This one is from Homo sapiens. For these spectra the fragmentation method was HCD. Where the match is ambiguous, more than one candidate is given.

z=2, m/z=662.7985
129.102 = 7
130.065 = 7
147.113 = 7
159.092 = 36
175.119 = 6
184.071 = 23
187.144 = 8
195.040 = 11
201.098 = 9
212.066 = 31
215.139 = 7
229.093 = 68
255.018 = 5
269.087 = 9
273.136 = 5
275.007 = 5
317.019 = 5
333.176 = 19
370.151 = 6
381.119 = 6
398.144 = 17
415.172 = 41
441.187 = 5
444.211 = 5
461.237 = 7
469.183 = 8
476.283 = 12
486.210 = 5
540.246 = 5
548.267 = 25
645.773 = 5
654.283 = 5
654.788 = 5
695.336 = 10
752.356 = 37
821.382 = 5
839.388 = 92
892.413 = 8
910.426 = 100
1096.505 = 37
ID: NNWASGFSQGEK - firm, 99%
Elemental formula: C57H81N17O20; Precursor mass error: -1.5 ppm; Share of listed intensity explained: 83%; Backbone bonds with an ion: 9 of 11; Measured neutral mass: 1323.582 Da; Residues whose order the peaks leave open: G10-E11
Explained peaks:
129.102	y1-H2O
147.113	y1
159.092	Imm-W
201.098	a2
212.066	b2-NH3
229.093	b2
333.176	y3
398.144	b3-NH3
415.172	b3
444.211	y4-NH3
461.237	y4
469.183	b4-NH3
486.210	b4
540.246	y10-NH3²⁺
548.267	y5
654.283	prec-NH3²⁺
654.788	prec-NH3²⁺ isotope
695.336	y6
752.356	y7
821.382	y8-H2O
839.388	y8
892.413	y9-H2O
910.426	y9
1096.505	y10